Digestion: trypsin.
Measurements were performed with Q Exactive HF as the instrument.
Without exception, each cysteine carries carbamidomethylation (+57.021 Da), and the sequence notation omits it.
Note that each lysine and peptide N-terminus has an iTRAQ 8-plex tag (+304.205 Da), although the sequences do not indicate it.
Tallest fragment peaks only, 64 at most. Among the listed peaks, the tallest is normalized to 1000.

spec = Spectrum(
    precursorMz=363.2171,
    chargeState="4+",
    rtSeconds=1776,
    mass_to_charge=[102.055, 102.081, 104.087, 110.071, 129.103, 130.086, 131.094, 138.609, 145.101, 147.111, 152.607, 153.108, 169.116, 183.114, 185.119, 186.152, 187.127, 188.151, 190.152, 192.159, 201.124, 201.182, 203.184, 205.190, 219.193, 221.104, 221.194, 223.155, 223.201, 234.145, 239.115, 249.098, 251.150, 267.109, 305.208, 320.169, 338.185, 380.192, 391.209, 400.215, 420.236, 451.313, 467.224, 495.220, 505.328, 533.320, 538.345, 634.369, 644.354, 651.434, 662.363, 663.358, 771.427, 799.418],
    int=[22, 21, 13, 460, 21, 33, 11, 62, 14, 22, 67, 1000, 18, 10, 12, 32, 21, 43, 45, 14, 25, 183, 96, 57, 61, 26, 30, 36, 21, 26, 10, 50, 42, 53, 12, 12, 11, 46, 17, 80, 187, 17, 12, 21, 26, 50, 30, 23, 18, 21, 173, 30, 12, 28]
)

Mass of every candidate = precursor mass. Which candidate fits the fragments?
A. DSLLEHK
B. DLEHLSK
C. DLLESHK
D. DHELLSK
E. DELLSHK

The answer is DLEHLSK, option B. Matched fragment ions of the b and y series: 2 for A, 8 for B, 3 for C, 6 for D and 3 for E.

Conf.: almost certain, 99%
Fragment annotation: 102.055 -> imm. E; 110.071 -> imm. H; 305.208 -> cleaved tag; 380.192 -> LEH internal; 391.209 -> b4-H2O^2; 400.215 -> b4^2; 420.236 -> b1; 451.313 -> y1; 467.224 -> EHLS internal; 505.328 -> a2; 533.320 -> b2; 538.345 -> y2; 634.369 -> a3; 644.354 -> b3-H2O; 651.434 -> y3; 662.363 -> b3; 771.427 -> a4; 799.418 -> b4